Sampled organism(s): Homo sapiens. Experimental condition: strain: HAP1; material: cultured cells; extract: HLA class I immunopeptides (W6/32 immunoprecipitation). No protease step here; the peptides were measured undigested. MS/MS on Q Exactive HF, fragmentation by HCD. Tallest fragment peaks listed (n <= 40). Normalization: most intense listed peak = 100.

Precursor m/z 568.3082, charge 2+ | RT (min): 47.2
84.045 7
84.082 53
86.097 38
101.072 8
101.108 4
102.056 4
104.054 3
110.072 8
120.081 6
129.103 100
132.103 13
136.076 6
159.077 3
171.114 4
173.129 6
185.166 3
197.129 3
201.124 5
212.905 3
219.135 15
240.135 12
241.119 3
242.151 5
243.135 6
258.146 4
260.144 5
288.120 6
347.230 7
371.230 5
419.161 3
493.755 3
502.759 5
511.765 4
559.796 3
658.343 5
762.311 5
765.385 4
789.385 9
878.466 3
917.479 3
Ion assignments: y1 +L at 132.103, y2 +S at 219.135, y3 +K at 347.230, y7 at 765.385, y8 +I at 878.466, b2 +KE at 258.146, b3 +I at 371.230, b6 +SEA at 658.343, b7 +M at 789.385, b8 +K at 917.479, b9²⁺ +S at 502.759, y2-H2O at 201.124, b2-H2O at 240.135, b2-NH3 at 241.119, b9-H2O²⁺ at 493.755, a1 at 101.108, precursor-NH3²⁺ at 559.796, int(SEA) at 288.120, int(SEAM) at 419.161, immonium E-H2O at 84.045, immonium K-NH3 at 84.082, immonium L/I at 86.097, immonium E at 102.056, immonium M at 104.054
Leading candidate: KEISEAMKSL - 99%
Mods: none
Chemical formula: C48H86N12O17S
Calculated mass: 1134.5955 Da
Intensity explained: 56%
Bonds covered: 6 of 9
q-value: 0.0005
Protein: Kinetochore-associated protein NSL1 homolog (NSL1, Q96IY1)
Protein's organism: Homo sapiens
Stretches of unproven order: K1-E2, S4-A6